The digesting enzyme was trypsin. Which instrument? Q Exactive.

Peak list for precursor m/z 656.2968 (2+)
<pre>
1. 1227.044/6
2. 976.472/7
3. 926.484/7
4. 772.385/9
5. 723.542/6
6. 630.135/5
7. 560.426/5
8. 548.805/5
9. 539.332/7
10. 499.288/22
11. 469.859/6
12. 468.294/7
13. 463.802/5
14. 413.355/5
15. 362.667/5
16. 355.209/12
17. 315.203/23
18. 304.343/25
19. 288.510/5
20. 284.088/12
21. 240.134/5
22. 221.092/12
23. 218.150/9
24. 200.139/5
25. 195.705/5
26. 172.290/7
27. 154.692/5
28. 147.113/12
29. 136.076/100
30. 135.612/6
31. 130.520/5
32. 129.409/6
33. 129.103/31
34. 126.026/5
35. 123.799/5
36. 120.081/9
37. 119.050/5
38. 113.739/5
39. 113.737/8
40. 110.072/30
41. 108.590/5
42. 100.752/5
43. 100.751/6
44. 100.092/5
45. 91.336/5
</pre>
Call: YGDGFDGTPSPAK - firm, 99%
PTMs: none; Calculated monoisotopic mass: 1310.5779 Da; Bonds covered: 7 of 12
Annotation: {"147.11": "y1", "218.15": "y2", "315.20": "y3", "499.29": "y5", "772.39": "y8", "976.47": "y10", "221.09": "b2", "129.10": "y1-H2O", "200.14": "y2-H2O", "120.08": "imm(F)", "136.08": "imm(Y)"}